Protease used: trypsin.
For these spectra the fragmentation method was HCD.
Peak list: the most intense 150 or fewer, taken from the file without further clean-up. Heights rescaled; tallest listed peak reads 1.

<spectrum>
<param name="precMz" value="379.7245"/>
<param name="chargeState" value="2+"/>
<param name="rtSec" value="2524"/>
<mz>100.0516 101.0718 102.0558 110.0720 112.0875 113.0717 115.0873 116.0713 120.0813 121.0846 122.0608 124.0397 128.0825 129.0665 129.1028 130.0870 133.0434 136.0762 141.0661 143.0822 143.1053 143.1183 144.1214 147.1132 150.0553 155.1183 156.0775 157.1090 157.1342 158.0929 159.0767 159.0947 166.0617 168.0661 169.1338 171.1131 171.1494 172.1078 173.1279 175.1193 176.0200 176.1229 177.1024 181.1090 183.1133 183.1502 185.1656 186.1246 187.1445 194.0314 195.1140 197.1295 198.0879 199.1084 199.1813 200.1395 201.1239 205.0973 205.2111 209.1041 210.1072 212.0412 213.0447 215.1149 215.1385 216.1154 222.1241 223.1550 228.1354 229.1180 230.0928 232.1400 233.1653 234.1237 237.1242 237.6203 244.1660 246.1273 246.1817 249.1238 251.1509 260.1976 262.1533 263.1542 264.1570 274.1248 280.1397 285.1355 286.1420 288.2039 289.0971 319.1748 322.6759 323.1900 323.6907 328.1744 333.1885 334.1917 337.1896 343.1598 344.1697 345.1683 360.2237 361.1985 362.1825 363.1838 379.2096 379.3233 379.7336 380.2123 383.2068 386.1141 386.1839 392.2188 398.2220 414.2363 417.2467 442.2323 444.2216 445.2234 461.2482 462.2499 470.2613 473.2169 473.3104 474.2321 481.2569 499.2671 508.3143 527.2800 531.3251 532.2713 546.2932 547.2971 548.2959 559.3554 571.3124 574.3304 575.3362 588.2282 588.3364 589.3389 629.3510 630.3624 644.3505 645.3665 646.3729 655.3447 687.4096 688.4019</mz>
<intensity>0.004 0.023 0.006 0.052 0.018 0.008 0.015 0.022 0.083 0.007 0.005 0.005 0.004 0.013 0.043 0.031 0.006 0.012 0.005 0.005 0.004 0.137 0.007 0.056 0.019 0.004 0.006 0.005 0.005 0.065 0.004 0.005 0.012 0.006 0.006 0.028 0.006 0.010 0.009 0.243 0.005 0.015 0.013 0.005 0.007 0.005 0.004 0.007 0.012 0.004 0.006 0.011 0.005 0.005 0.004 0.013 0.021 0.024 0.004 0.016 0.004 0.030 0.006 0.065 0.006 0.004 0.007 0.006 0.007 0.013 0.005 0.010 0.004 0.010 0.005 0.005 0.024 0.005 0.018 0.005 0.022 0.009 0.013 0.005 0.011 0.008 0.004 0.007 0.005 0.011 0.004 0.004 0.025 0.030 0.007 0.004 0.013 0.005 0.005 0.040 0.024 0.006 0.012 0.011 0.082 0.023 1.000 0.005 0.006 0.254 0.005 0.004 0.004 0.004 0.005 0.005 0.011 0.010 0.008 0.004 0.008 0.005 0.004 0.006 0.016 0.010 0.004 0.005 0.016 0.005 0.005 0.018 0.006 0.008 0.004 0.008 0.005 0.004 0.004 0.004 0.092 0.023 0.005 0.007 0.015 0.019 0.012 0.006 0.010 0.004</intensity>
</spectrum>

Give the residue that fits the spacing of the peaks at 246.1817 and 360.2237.
They sit 114.0420 apart, and that matches asparagine (N) (residue mass 114.0429).

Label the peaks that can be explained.
147.1132 y1, 246.1817 y2, 360.2237 y3, 473.3104 y4, 588.3364 y5, 687.4096 y6, 171.1131 b2, 129.1028 y1-H2O, 130.0870 y1-NH3, 571.3124 y5-NH3, 143.1183 a2, 343.1598 int. DLN, 442.2323 int. VDLN, 144.1214 a2 M+1, 589.3389 y5 M+1

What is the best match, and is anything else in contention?
AVDLNVK
Confidence in the match: 99%